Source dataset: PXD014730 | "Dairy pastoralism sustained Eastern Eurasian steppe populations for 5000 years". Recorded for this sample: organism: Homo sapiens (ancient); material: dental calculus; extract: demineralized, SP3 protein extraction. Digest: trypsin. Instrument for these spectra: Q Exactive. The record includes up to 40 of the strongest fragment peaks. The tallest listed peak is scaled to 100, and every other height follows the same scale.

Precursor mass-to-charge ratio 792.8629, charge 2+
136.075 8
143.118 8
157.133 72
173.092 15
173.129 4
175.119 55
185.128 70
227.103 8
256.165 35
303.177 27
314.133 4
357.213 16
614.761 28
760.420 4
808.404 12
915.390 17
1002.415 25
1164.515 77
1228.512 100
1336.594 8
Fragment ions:
175.119	y1
915.390	y7
1002.415	y8
1228.512	y10
614.761	y10 2+
185.128	b2
256.165	b3
357.213	b4
157.133	a2
173.092	int AT
227.103	int PE
314.133	int PES
136.075	imm. Y
Sequence: AIATPESYADM[Dioxidation]LDR [25%]; else AIATPESYADM[Dioxidation]IDR [15%]
Precursor neutral mass: 1583.711 Da